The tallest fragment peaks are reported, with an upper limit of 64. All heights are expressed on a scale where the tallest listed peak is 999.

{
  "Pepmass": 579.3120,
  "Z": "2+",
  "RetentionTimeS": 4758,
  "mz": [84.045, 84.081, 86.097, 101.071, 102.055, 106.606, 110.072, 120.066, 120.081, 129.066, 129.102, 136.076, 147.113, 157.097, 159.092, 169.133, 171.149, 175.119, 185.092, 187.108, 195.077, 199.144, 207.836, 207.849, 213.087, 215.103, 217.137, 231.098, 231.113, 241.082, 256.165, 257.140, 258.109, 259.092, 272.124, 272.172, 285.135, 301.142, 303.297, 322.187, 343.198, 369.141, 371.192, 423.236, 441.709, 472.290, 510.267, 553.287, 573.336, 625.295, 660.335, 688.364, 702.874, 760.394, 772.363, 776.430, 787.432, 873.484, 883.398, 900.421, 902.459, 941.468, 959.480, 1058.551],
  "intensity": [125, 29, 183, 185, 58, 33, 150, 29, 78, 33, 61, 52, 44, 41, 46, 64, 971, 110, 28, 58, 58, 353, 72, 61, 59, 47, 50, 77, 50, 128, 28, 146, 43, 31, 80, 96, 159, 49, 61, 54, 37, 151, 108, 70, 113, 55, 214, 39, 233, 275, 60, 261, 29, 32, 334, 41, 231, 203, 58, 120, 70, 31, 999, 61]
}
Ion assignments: 86.097: Imm-L/I; 129.102: VG-CO internal; 157.097: VG internal; 171.149: a2; 175.119: y1; 187.108: DV-CO internal; 199.144: b2; 215.103: DV internal; 256.165: b3; 272.124: VGD internal; 272.172: y2; 343.198: a4; 371.192: b4; 472.290: y4; 573.336: y5; 688.364: y6; 787.432: y7; 902.459: y8; 941.468: y9-H2O; 959.480: y9; 1058.551: y10
Putative peptide: VVGDVDTSLPR (prob. 0.99)
Modified residues: none
Monoisotopic mass: 1156.6088 Da
Precursor error: +0.6 ppm
Share of listed intensity explained: 52%
Backbone bonds with an ion: 9 of 10
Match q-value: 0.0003
From protein: 116 kDa U5 small nuclear ribonucleoprotein component (Eftud2, O08810)
Species: Mus musculus
Observed mass: 1156.609 Da
Peptide ends: one end was not made by the enzyme

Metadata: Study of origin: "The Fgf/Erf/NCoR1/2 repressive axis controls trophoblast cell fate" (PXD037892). The sample originates from Mus musculus. Recorded for this sample: strain: TSGFP trophoblast stem cell line; material: trophoblast stem cells; genotype: Tbl1x-3xFlag overexpression; treatment: PD0325901; dose: 3 µM; extract: anti-FLAG co-immunoprecipitation of nuclear extract, on-bead digest; method: Q Exactive HF. The peptides result from digestion with trypsin. Tandem mass spectra were obtained by HCD.